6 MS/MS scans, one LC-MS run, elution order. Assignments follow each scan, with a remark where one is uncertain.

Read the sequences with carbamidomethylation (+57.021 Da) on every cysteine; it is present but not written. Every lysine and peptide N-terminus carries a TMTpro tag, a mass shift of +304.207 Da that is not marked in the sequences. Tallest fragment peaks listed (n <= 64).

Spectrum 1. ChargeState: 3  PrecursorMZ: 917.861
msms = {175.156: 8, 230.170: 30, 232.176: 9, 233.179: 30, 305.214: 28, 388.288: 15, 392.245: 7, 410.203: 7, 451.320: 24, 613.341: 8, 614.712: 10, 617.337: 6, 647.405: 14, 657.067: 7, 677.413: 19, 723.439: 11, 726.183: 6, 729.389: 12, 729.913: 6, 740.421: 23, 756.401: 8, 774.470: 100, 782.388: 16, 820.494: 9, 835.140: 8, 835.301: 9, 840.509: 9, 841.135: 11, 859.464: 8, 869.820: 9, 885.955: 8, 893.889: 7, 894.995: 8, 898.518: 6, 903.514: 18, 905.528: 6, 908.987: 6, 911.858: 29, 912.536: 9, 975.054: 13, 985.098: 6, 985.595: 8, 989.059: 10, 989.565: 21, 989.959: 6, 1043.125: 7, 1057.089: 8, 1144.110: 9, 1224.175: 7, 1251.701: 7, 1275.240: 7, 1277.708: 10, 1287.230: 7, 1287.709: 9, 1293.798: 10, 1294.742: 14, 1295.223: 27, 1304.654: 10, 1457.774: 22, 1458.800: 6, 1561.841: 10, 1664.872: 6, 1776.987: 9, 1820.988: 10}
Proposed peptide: SSSTDQKDSKPPEK via the M+1 peak - probable, 85%
Elemental formula: C94[13C]28H204N22[15N]8O39 | Order taken from the database: S2-D5, Q6-D8, S9-K10, P12-E13
Identified fragments:
  305.21 tag ion
  392.25 b1
  451.32 y1
  647.41 y6++
  677.41 y3
  729.39 b8++
  774.47 y4
  782.39 b5
  911.86 prec-NH3+++
  985.10 y9++
  985.60 y9++ M+1
  989.06 b10++
  989.57 b10++ M+1
  1293.80 y6
  1457.77 b8

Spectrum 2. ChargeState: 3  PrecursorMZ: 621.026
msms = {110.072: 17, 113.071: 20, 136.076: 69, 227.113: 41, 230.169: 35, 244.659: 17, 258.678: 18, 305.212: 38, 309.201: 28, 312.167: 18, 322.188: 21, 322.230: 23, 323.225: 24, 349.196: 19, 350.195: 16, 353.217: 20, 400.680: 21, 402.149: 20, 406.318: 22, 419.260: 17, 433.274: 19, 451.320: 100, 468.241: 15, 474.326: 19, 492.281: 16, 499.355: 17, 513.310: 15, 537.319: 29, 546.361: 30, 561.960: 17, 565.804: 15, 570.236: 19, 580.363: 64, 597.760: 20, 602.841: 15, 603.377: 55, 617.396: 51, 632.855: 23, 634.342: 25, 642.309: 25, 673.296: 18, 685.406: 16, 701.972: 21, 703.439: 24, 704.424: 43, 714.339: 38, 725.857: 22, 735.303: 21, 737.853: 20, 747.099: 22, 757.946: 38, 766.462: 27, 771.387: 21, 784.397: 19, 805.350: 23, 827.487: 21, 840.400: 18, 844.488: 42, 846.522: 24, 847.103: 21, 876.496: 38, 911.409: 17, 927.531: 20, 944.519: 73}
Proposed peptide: QLASRYASVEK via the M+1 peak - probable, 90%
Elemental formula: C70[13C]14H140N18[15N]4O24 | Order taken from the database: R5-Y6, S8-V9
Identified fragments:
  136.08 imm Y
  305.21 tag ion
  419.26 y5++
  433.27 b1
  451.32 y1
  546.36 b2
  580.36 y2
  617.40 b3
  704.42 b4
  766.46 y4

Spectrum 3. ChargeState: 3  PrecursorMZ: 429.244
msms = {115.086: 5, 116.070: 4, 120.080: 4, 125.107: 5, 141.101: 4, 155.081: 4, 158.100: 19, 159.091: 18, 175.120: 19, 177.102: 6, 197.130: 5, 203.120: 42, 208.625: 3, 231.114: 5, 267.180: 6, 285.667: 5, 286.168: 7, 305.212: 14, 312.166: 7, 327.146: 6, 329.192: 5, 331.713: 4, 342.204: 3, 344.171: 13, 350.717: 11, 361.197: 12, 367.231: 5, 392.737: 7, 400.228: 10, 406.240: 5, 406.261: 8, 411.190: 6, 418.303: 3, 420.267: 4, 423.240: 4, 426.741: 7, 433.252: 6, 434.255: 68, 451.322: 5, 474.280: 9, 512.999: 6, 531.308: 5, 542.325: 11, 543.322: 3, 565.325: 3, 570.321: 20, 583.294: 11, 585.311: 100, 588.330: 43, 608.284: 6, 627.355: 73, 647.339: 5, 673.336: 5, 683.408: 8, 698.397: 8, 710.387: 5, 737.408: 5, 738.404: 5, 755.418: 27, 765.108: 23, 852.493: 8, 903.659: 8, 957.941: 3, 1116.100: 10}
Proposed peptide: EPGLQ[Ammonia-loss]IWR - favoured, 75%
Identified fragments:
  155.08 internal-PG
  159.09 imm W
  175.12 y1
  305.21 tag ion
  344.17 y2-NH3
  361.20 y2
  406.26 a1
  423.24 prec-H2O+++
  426.74 y7++
  434.26 b1
  474.28 y3
  531.31 b2
  570.32 b3-H2O
  585.31 y4
  588.33 b3
  683.41 b4-H2O
  698.40 y5
  755.42 y6

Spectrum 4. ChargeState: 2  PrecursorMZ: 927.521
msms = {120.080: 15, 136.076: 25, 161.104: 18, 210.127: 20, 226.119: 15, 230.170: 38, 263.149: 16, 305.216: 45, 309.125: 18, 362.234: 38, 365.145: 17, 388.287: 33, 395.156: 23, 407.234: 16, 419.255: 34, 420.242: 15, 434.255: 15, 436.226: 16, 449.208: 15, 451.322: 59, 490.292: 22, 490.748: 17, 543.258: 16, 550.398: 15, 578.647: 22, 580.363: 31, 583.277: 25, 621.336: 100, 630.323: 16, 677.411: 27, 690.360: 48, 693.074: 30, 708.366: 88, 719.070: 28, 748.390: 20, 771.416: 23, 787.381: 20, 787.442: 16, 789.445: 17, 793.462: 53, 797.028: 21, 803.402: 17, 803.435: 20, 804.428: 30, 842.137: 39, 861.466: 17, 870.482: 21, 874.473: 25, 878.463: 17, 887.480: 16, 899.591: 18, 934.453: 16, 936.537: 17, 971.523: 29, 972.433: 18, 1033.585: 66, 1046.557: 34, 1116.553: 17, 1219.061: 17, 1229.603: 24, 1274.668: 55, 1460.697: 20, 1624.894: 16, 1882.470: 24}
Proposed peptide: NAMSLPQLN[Deamidated]EK - secure, 98%
Elemental formula: C68[13C]14H138N16[15N]4O25S | Order taken from the database: L8-N9
Identified fragments:
  305.22 tag ion
  419.26 b1
  451.32 y1
  490.29 b2
  580.36 y2
  621.34 b3
  690.36 b4-H2O
  708.37 b4
  803.44 b5-H2O
  804.43 b5-NH3
  936.54 y5
  1033.59 y6
  1046.56 b7
  1274.67 b9

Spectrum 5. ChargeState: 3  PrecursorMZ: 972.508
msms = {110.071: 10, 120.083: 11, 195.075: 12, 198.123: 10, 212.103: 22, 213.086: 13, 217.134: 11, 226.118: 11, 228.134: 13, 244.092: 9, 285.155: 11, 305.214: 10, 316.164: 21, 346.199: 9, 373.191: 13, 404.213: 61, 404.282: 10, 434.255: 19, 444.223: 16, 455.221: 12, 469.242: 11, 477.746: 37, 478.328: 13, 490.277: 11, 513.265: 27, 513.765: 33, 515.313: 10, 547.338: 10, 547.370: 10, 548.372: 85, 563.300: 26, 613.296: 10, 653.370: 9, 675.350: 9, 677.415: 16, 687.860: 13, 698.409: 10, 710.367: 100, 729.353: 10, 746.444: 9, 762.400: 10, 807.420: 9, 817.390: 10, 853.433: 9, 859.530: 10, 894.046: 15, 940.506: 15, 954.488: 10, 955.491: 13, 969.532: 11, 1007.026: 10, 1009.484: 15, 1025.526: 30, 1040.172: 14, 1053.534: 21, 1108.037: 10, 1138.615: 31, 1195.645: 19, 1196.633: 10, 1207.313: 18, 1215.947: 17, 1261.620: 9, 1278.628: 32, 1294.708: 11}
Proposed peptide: EEFPFALGVQTLPQTCDEPK via the M+1 peak - secure, 99%
Elemental formula: C119[13C]14H206N26[15N]4O40S | Order taken from the database: G8-V9, Q10-L12, P13-D17, P19-K20
Identified fragments:
  120.08 imm F
  285.16 internal-GVQ
  305.21 tag ion
  316.16 internal-PFA
  434.26 b1
  548.37 y2
  563.30 b2
  677.42 y3
  710.37 b3
  807.42 b4
  954.49 b5
  955.49 b5 M+1
  1025.53 b6
  1138.62 b7
  1278.63 y8
  1294.71 b9

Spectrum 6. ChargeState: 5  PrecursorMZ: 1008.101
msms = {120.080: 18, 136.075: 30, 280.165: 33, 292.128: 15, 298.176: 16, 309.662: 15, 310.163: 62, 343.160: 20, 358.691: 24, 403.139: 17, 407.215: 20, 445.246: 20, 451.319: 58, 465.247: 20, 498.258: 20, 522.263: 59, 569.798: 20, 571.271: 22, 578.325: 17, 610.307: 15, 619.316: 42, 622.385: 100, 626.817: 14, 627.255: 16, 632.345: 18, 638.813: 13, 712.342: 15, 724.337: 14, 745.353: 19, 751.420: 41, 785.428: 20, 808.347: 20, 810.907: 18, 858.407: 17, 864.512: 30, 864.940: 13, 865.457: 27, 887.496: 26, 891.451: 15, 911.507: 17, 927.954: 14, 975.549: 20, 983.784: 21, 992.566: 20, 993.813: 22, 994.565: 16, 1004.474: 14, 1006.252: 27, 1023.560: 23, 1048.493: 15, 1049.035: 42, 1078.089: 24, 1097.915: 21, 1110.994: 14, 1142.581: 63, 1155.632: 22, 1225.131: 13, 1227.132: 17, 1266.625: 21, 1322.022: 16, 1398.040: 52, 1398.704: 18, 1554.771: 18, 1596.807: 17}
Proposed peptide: CGPPPPIDNGDITSFPLSVYAPASSVEYQCQNLYQLEGNK via the M+2 peak - probable, 85%
Elemental formula: C211[13C]14H343N51[15N]4O71S2 | Order taken from the database: P4-I7, D8-A21, P22-L33, G38-N39
Identified fragments:
  120.08 imm F
  136.08 imm Y
  280.17 internal-PLS-H2O
  298.18 internal-PLS
  343.16 internal-IDN
  403.14 internal-CQN
  445.25 internal-SFPL
  451.32 y1
  465.25 b1
  522.26 b2
  569.80 y7-NH3++
  571.27 internal-PASSVE
  578.33 y7++
  619.32 b3
  622.39 y3
  751.42 y4
  864.51 y5
  891.45 y12-NH3++
  975.55 y6-NH3
  992.57 y6
  1023.56 b7
  1155.63 y7
  1266.63 y19++

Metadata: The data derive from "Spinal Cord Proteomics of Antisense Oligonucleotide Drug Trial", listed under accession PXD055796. This one is from Homo sapiens. Sample conditions: run type: fraction series; material: spinal cord tissue; extract: high-pH reversed-phase peptide fraction; fraction: 87. Digested with trypsin. Peptides were fragmented with HCD and the spectra were recorded on Orbitrap Astral.